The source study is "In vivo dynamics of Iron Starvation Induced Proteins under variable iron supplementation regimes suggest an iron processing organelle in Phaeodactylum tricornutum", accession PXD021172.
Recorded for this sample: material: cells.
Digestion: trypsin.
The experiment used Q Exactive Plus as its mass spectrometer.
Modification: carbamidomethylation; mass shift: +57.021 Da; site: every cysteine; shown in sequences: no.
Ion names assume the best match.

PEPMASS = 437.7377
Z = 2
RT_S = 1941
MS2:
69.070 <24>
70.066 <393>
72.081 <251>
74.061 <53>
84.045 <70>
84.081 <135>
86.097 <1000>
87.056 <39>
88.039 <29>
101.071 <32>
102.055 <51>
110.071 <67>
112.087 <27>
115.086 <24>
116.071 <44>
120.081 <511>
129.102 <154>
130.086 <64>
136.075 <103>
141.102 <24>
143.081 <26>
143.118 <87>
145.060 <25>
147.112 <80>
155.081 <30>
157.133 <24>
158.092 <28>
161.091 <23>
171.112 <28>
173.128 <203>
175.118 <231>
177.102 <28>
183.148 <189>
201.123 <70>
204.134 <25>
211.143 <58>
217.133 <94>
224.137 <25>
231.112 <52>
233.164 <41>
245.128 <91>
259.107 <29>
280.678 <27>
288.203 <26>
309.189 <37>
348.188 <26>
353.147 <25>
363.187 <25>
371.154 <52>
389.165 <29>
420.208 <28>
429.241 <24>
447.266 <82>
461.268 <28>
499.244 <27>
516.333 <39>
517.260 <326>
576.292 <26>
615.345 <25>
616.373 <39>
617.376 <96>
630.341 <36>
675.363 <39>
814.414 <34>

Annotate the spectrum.
- 147.112: y1 +K
- 363.187: y3 +SE
- 420.208: y4 +G
- 517.260: y5 +P
- 630.341: y6 +I
- 245.128: b2 +FP
- 129.102: y1-18
- 130.086: y1-17
- 217.133: a2
- 145.060: int(GS)
- 155.081: int(PG)
- 183.148: int(PI-28)
- 211.143: int(PI)
- 371.154: int(PGSE)
- 70.066: imm P
- 84.045: imm E-18
- 84.081: imm K-17
- 86.097: imm L/I
- 102.055: imm E
- 120.081: imm F

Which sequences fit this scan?
FPIPGSEK
Estimated probability: 0.99
Could also be: -

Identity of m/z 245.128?
Identity of m/z 245.128: b2 - the first 2 residues (FP), charge 1+.

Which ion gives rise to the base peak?
That peak, m/z 86.097, is imm L/I: the immonium ion of leucine or isoleucine.

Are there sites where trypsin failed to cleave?
No, none.

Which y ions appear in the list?
y1, y3, y4, y5 and y6.